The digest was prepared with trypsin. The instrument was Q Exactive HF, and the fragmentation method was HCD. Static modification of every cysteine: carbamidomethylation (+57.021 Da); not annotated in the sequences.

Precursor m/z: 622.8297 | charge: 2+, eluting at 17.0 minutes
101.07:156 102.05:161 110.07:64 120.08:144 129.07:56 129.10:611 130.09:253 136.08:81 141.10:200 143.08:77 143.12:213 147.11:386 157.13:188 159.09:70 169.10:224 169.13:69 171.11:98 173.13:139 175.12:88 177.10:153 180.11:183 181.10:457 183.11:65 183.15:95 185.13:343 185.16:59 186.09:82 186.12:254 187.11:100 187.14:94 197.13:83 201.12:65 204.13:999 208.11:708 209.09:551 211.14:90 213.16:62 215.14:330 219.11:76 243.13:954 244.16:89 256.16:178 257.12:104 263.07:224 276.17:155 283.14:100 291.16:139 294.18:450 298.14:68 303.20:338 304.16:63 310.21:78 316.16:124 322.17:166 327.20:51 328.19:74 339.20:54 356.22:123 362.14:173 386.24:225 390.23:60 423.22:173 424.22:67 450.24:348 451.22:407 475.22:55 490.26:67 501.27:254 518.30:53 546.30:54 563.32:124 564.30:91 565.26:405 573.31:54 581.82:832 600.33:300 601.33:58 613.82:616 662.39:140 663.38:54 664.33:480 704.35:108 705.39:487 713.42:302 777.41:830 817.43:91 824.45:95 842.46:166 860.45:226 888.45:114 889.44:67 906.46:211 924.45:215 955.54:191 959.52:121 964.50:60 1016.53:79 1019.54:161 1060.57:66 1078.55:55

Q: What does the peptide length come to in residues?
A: It has 11 residues.

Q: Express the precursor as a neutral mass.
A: 1243.645 Da [(m/z − 1.00728) × 2].

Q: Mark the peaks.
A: y1 147.11, y2 204.13, y3 303.20, y4 450.24, y5 565.26, y6 664.33, y7 777.41, y8 906.46, y9 1019.54, b3 339.20, y1-18 129.10, y1-17 130.09, y2-18 186.12, y2-17 187.11, y4-64 386.24, y6-64 600.33, y7-64 713.42, y8-64 842.46, y8-18 888.45, y9-64 955.54, y9-18^2 501.27, b2-18 208.11, b2-17 209.09, b3-17 322.17, b4-17 451.22, b5-18 563.32, b5-17 564.30, b6-18 662.39, b8-18 924.45, a1 101.07, prec-18^2 613.82, internal PL-28 183.15, internal LV-28 185.16, internal PL 211.14, internal LV 213.16, internal LE-28 215.14, internal LE 243.13, internal DM(+15.99) 263.07, internal VDM(+15.99) 362.14, internal LVDM(+15.99) 475.22, Imm-E 102.05

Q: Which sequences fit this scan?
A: QPLELVDM(+15.99)VGK
Probability: 99%
Other contenders: none close

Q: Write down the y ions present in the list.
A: y1, y2, y3, y4, y5, y6, y7, y8 and y9.

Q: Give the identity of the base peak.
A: For m/z 204.13, the assignment is y2: the last 2 residues (GK), charge 1+.

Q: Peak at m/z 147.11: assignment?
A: Ion: y1. m/z: 147.11. Corresponds to the last residue (K), charge 1+.

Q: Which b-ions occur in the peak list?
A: b3.